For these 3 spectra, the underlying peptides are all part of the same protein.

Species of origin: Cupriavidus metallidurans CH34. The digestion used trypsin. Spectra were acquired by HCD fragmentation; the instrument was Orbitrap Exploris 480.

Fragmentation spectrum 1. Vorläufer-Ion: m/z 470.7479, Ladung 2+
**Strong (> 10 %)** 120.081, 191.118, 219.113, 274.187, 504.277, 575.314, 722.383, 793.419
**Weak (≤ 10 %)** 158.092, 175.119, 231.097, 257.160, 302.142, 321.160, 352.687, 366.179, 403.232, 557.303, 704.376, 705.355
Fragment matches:
y1 +R: 175.119
y2 +V: 274.187
y3 +E: 403.232
y4 +T: 504.277
y5 +A: 575.314
y6 +F: 722.383
y7 +A: 793.419
b2 +FA: 219.113
b3 +F: 366.179
y1-NH3: 158.092
y2-NH3: 257.160
y5-H2O: 557.303
y6-H2O: 704.376
y6-NH3: 705.355
y6-H2O(2+): 352.687
a2: 191.118
int TE: 231.097
Imm-F: 120.081
Likeliest peptide: FAFATEVR
Reliability: confident, 99%

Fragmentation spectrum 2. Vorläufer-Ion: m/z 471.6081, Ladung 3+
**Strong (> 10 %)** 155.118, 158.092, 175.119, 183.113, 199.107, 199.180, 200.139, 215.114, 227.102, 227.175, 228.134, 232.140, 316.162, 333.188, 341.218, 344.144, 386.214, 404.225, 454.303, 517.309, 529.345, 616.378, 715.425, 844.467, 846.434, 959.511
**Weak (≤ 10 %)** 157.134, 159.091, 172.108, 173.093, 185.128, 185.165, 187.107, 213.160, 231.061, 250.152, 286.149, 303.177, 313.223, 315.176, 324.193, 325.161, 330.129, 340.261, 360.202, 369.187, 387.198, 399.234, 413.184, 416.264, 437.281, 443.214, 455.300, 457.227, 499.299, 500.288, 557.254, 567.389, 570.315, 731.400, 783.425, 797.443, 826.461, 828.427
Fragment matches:
y1 +R: 175.119
y2 +G: 232.140
y3 +T: 333.188
y4 +A: 404.225
y5 +L: 517.309
y6 +V: 616.378
y7 +D: 731.400
y8 +D: 846.434
y9 +I: 959.511
b2 +NI: 228.134
b3 +L: 341.218
b4 +L: 454.303
b5 +I: 567.389
b7 +DD: 797.443
y1-NH3: 158.092
y2-NH3: 215.114
y3-H2O: 315.176
y3-NH3: 316.162
y4-H2O: 386.214
y4-NH3: 387.198
y5-H2O: 499.299
y5-H2O(2+): 250.152
y8-H2O: 828.427
b3-NH3: 324.193
b4-NH3: 437.281
a2: 200.139
a3: 313.223
int LA-CO: 157.134
int AT: 173.093
int LA: 185.128
int VL-CO: 185.165
int IL-CO: 199.180
int VL: 213.160
int IL: 227.175
int DD: 231.061
int DDV: 330.129
int ILL: 340.261
int IDD: 344.144
int IDDV: 443.214
int LIDD: 457.227
Likeliest peptide: NILLIDDVLATGR
Reliability: confident, 99%

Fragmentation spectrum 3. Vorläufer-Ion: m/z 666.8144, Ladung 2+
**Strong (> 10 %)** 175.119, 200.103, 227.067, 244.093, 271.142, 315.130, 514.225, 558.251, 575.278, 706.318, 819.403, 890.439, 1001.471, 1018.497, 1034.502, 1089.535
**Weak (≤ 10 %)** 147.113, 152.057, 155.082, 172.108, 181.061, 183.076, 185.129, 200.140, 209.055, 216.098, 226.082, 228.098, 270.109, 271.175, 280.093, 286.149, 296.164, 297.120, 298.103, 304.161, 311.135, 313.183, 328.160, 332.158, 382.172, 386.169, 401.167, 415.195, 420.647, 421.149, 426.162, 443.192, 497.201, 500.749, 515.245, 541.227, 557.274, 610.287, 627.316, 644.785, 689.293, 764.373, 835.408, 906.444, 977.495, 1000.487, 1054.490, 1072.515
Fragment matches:
y1 +R: 175.119
y2 +E: 304.161
y5 +PSS: 575.278
y6 +M: 706.318
y7 +L: 819.403
y8 +A: 890.439
y9 +Q: 1018.497
y10 +A: 1089.535
b2 +DQ: 244.093
b3 +A: 315.130
b4 +Q: 443.192
b5 +A: 514.225
y2-H2O: 286.149
y5-NH3: 558.251
y6-NH3: 689.293
y9-H2O: 1000.487
y9-NH3: 1001.471
y9-H2O(2+): 500.749
y10-NH3: 1072.515
b2-H2O: 226.082
b2-NH3: 227.067
b3-H2O: 297.120
b3-NH3: 298.103
b4-NH3: 426.162
b5-NH3: 497.201
b6-NH3: 610.287
a2: 216.098
a4: 415.195
int QA-CO: 172.108
int AL: 185.129
int QA: 200.103
int AQA: 271.142
int QAQ: 328.160
int PSSE: 401.167
Likeliest peptide: DQAQALMPSSER
Reliability: confident, 99%

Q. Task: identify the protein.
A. Bifunctional protein: pyrimidine operon regulatory protein/uracil phosphoribosyltransferase (UPRTase) (pyrR, Q1LJR2).

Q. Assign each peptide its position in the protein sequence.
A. DQAQALMPSSER (18-29), NILLIDDVLATGR (91-103), FAFATEVR (166-173).

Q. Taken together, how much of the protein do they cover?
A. The peptides cover 33 of the 174 residues, i.e. 19%.